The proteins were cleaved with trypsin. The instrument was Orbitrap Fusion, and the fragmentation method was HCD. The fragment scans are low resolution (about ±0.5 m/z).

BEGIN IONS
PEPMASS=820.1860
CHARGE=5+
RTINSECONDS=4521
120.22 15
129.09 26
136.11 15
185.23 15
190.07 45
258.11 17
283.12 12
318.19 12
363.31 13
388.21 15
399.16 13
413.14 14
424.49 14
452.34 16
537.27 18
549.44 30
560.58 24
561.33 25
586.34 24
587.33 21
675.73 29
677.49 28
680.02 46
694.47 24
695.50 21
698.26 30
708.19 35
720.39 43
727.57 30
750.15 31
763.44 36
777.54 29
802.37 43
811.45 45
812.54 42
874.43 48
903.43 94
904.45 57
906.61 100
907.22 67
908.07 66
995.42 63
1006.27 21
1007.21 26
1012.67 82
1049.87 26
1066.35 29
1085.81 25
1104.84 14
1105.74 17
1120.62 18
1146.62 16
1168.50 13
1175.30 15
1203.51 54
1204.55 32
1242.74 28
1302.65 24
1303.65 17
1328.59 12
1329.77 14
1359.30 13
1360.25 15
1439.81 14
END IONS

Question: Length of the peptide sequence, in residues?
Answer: Length: 35 residues.

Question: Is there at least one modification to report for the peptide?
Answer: Yes, it bears acetylation on the N-terminus and oxidation on M1.

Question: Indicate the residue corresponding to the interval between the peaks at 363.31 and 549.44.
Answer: gap=186.13; residue=tryptophan (W); residue mass=186.08

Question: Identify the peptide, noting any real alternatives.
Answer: (+42.01)-M(+15.99)QEKDASSQGFLPHFQHFATQAIHVGQDPEQWTSR
Conf.: 99%
Alternatives: -

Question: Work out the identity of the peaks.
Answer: imm F = 120.22, b1 = 190.07, b2 = 318.19, y3 = 363.31, y7++ = 452.34, y4 = 549.44, y5 = 677.49, y12++ = 720.39, y22+++ = 874.43, y7 = 903.43, y7 iso1 = 904.45, y23+++ = 906.61, y19++ = 1104.84, b10 = 1120.62, y9 = 1146.62, y20++ = 1168.50, y10 = 1203.51, y10 iso1 = 1204.55, y11 = 1302.65, y11 iso1 = 1303.65, b23++ = 1329.77, y23++ = 1359.30, y12 = 1439.81

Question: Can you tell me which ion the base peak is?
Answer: Ion: y23+++. m/z: 906.61. Corresponds to the last 23 residues (PHFQHFATQAIHVGQDPEQWTSR), charge 3+.

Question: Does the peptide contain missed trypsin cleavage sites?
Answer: Cleavage did not occur after K4; the total is 1.

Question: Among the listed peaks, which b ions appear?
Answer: b1, b2, b10 and b23.

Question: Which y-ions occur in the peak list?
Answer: y3, y4, y5, y7, y9, y10, y11, y12, y19, y20, y22 and y23.